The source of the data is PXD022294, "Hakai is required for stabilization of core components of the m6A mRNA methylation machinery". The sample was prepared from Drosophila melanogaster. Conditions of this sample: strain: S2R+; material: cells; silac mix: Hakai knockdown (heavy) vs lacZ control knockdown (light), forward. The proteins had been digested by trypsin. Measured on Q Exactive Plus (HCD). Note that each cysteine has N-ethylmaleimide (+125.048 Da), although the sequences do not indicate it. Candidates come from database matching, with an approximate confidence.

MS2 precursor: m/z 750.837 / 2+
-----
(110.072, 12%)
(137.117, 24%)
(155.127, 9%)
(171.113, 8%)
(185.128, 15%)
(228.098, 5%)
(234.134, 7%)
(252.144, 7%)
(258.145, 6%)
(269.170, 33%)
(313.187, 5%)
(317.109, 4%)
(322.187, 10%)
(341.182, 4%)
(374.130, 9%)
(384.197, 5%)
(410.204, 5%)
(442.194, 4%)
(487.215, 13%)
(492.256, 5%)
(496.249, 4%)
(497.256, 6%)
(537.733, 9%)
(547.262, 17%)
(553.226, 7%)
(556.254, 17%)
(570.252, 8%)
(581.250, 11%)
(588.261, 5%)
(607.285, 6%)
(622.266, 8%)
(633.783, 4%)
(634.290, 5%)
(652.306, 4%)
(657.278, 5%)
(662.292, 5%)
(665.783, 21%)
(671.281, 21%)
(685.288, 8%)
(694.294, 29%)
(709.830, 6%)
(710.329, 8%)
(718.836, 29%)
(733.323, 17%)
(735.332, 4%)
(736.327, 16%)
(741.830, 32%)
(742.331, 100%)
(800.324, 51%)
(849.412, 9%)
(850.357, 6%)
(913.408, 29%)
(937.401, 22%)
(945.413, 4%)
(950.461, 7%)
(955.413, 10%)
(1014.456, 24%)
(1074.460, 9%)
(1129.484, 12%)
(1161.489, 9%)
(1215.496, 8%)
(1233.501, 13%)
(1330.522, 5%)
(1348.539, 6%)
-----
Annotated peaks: y(1) (185.128) | y(2) (322.187) | y(4) (556.254) | y(5) (671.281) | y(6) (800.324) | y(7) (913.408) | y(8) (1014.456) | y(9) (1129.484) | y(10)^2+ (622.266) | y(11)^2+ (665.783) | y(12)^2+ (694.294) | b(2) (171.113) | b(3) (258.145) | b(5) (487.215) | b(6) (588.261) | b(9) (945.413) | y(4)-CH4SO (492.256) | y(5)-CH4SO (607.285) | y(6)-CH4SO (736.327) | y(7)-CH4SO (849.412) | y(8)-CH4SO (950.461) | y(11)-CH4SO^2+ (633.783) | y(12)-CH4SO^2+ (662.292) | y(12)-H2O^2+ (685.288) | b(6)-H2O (570.252) | prec-CH4SO^2+ (718.836) | prec-H2O^2+ (741.830) | SND internal (317.109) | GSND internal (374.130) | imm(H) (110.072) | y(11)-CH4SO^2+ M+1 (634.290)
Sequence: IGSNDTIEDSM[+15.9949]HR[+10.0083] (near certain)
Mods: oxidation on M11 and a heavy SILAC label on R13
Monoisotopic mass: 1499.6550 Da
Explained intensity: 53%
Bond coverage: 11 of 12
Taxon: Drosophila melanogaster
Measured neutral mass: 1499.659 Da
Order not fixed by the main ion series: S10-M11